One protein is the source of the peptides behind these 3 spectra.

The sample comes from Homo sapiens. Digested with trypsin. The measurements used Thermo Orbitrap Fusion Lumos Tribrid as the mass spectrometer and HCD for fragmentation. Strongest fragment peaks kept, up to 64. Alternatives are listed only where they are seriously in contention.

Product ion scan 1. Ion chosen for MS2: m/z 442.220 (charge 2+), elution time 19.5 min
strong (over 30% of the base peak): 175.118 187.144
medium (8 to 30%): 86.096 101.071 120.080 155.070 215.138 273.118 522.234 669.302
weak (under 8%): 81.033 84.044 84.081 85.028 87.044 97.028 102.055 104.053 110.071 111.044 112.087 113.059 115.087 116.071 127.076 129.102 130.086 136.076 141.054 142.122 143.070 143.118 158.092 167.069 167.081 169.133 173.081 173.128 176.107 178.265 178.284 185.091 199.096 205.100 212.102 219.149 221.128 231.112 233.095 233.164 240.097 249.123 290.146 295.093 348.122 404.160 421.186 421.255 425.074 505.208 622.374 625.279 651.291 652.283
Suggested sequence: TLFTMDR (99%)
Annotated peaks: 187.14 a2 | 175.12 y1 | 86.10 immonium L/I | 120.08 immonium F | 669.30 y5 | 522.23 y4 | 215.14 b2 | 273.12 y2-NH3 | 421.19 y3 | 404.16 y3-NH3 | 221.13 internal FT-CO | 249.12 internal FT | 104.05 immonium M | 158.09 y1-NH3 | 651.29 y5-H2O | 231.11 internal FT-H2O | 290.15 y2 | 205.10 internal TM-CO | 348.12 internal TMD | 233.10 internal TM | 505.21 y4-NH3 | 112.09 immonium R-NH3

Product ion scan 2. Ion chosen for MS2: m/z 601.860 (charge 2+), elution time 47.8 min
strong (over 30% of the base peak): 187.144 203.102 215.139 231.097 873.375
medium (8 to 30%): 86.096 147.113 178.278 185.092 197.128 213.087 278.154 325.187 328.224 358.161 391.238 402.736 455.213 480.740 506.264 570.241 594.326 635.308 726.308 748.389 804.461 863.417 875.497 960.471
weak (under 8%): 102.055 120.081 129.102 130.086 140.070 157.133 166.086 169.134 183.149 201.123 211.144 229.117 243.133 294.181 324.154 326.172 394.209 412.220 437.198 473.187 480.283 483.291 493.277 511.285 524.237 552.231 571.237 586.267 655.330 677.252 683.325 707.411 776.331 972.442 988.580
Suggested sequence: TLLAPLNSVFK (99%)
Annotated peaks: 215.14 b2 | 187.14 a2 | 804.46 y7 | 86.10 immonium L/I | 197.13 b2-H2O | 147.11 y1 | 402.74 y7++ | 875.50 y8 | 328.22 b3 | 325.19 internal PLN | 594.33 y5 | 129.10 y1-H2O | 120.08 immonium F | 412.22 internal PLNS | 130.09 y1-NH3 | 988.58 y9 | 707.41 y6 | 480.28 y4 | 294.18 y2 | 511.29 internal PLNSV

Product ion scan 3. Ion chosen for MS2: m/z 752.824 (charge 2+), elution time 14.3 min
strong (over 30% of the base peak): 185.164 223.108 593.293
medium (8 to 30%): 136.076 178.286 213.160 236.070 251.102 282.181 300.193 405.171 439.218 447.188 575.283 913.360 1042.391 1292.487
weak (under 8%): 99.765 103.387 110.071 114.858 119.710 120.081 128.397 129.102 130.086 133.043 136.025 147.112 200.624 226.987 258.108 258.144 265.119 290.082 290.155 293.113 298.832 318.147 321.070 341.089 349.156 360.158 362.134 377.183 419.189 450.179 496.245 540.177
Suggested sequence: VISYEC[+57.0215]C[+57.0215]PGYEK (99%)
Annotated peaks: 593.29 y5 | 185.16 a2 | 223.11 internal SY-CO | 213.16 b2 | 136.08 immonium Y | 913.36 y7 | 447.19 internal PGYE | 1292.49 y10 | 251.10 internal SY | 1042.39 y8 | 282.18 b3-H2O | 575.28 y5-H2O | 300.19 b3 | 439.22 y3 | 496.25 y4 | 318.15 internal PGY | 293.11 internal YE | 133.04 immonium C(cam) | 265.12 internal YE-CO | 321.07 internal C[+57.0215]C[+57.0215] | 290.08 internal EC[+57.0215] | 258.14 y2-H2O | 540.18 internal SYEC[+57.0215] | 129.10 y1-H2O | 130.09 y1-NH3 | 147.11 y1

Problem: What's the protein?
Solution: Transforming growth factor-beta-induced protein ig-h3 (TGFBI, Q15582).

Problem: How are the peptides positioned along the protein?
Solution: VISYECCPGYEK (79-90), TLLAPLNSVFK (411-421), TLFTMDR (490-496).

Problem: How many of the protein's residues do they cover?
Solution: 4% coverage, from 30 of 683 residues.